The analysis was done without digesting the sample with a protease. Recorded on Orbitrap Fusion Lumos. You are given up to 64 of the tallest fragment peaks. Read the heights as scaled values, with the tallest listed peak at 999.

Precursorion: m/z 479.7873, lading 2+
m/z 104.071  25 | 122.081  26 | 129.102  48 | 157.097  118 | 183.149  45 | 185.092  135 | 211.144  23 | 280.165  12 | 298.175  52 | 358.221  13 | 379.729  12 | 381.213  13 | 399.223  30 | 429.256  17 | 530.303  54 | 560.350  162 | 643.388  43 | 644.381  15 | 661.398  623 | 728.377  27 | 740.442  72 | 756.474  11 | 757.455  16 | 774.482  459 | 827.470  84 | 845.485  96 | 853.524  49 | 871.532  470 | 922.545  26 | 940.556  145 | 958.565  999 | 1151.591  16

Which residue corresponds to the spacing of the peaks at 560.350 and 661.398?
The spacing of 101.048 matches threonine (T), whose residue mass is 101.048.

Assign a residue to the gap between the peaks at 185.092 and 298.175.
A gap of 113.083 fits leucine or isoleucine (L/I), residue mass 113.084.

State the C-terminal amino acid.
L/I, leucine or isoleucine.

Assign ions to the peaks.
a2 (157.097) | internal-PI-CO (183.149) | b2 (185.092) | internal-PI (211.144) | b3-H2O (280.165) | b3 (298.175) | b4-H2O (381.213) | b4 (399.223) | internal-GRSK (429.256) | y5 (560.350) | y6-H2O (643.388) | y6 (661.398) | y7-H2O (756.474) | y7-NH3 (757.455) | y7 (774.482) | b8 (827.470) | y8-H2O (853.524) | y8 (871.532) | p (958.565)

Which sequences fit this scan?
{"SPITGRSKL": 0.99}